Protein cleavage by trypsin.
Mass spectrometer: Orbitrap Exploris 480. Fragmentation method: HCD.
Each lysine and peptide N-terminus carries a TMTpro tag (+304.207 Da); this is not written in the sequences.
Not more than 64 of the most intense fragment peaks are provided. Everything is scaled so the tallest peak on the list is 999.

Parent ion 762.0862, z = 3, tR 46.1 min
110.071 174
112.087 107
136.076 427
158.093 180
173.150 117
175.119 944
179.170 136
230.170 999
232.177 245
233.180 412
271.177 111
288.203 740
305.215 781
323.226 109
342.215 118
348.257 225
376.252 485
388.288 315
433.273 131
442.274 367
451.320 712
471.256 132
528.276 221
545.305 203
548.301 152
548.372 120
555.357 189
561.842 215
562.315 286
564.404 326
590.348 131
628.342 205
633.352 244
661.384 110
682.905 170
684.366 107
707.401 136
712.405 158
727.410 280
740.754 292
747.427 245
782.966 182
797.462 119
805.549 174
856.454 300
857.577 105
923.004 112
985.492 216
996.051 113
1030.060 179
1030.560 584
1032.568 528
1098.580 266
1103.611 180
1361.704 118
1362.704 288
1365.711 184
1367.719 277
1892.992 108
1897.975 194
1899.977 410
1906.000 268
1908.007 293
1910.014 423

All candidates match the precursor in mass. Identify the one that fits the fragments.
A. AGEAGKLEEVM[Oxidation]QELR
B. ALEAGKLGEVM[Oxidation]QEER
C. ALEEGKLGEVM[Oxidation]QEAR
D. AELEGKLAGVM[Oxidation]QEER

A
How many b and y ions does each candidate match? 10 for A, 2 for B, 3 for C and 3 for D.

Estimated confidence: almost certain, 99%
Labelled peaks: 175.119 = y1, 305.215 = whole tag, 288.203 = y2, 376.252 = b1, 856.454 = y7-CH4SO, 740.754 = parent-CH4SO+++, 562.315 = b3, 727.410 = y6-CH4SO, 1098.580 = y9-CH4SO, 747.427 = b9++, 633.352 = b4, 348.257 = a1, 528.276 = y4-NH3, 985.492 = y8-CH4SO, 561.842 = b6++, 628.342 = y5-CH4SO, 545.305 = y4, 158.093 = y1-NH3, 682.905 = b8++, 433.273 = b2, 271.177 = y2-NH3, 112.087 = immonium R-NH3